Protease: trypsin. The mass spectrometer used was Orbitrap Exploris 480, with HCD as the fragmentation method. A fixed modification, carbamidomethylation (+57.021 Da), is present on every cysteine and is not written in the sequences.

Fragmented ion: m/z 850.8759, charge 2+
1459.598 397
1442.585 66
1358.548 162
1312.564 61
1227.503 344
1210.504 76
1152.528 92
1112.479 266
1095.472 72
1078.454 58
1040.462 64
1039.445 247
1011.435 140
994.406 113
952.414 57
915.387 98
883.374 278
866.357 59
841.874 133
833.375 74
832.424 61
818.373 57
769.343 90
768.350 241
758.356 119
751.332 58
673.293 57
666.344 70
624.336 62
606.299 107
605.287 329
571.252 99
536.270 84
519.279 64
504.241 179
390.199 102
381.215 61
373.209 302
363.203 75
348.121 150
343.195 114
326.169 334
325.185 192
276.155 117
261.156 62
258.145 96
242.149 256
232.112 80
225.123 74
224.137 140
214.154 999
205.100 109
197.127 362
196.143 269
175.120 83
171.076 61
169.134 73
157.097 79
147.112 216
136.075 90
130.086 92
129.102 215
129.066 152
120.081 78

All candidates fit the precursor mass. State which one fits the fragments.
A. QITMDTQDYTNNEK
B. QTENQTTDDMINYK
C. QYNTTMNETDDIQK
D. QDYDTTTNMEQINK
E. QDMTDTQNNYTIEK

Answer: A
Counting the matched b and y ions gives 15 for A, 1 for B, 1 for C, 2 for D and 2 for E.

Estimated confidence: 0.99
Peak annotations: {"y1": 147.112, "y2": 276.155, "y3": 390.199, "y4": 504.241, "y5": 605.287, "y6": 768.350, "y7": 883.374, "y8": 1011.435, "y9": 1112.479, "y10": 1227.503, "y11": 1358.548, "y12": 1459.598, "b2": 242.149, "b3": 343.195, "b7": 818.373, "y1-H2O": 129.102, "y1-NH3": 130.086, "y2-H2O": 258.145, "y6-NH3": 751.332, "y7-NH3": 866.357, "y8-NH3": 994.406, "y9-NH3": 1095.472, "y12-NH3": 1442.585, "b2-H2O": 224.137, "b2-NH3": 225.123, "b3-H2O": 325.185, "b3-NH3": 326.169, "b5-H2O": 571.252, "b6-NH3": 673.293, "b8-H2O": 915.387, "b9-H2O": 1078.454, "a2": 214.154, "parent-H2O++": 841.874, "internal TMD": 348.121, "Y immonium": 136.075}